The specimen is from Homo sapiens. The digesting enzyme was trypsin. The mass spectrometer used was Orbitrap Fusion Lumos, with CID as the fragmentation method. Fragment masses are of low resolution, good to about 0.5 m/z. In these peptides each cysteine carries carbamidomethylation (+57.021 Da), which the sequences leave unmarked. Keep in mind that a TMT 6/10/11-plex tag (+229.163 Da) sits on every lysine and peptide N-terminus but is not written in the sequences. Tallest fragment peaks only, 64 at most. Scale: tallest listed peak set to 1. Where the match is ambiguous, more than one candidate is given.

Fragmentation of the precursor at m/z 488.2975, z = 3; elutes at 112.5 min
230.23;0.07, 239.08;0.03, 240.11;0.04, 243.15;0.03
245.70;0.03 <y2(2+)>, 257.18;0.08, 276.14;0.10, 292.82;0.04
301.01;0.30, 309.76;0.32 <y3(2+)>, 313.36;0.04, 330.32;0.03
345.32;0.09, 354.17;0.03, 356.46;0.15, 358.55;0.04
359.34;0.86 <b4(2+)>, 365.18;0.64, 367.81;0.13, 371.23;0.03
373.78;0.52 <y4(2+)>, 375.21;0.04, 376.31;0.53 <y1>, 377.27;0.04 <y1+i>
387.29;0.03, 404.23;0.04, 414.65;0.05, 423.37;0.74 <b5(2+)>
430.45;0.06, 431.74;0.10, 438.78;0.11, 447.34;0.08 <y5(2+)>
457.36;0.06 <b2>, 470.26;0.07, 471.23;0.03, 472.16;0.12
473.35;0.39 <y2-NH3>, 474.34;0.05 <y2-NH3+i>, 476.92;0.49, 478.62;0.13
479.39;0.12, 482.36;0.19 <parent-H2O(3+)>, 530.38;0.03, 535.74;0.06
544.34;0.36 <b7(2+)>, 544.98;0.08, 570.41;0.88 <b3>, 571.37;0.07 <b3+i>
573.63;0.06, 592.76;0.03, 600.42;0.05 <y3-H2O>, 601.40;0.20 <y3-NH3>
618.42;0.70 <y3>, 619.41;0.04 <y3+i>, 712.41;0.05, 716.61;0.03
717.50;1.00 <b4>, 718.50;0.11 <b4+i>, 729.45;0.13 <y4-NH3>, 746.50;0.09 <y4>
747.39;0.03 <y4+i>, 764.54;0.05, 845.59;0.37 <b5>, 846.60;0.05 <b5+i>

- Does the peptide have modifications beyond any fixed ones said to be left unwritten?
  No.

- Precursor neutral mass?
  1461.871 Da = 3 × (m/z − 1.00728).

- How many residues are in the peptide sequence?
  8 residues.

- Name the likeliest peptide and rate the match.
  INLFQQNK
Conf.: confident
Runners-up: none in contention

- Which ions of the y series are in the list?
  y1, y2, y3, y4 and y5.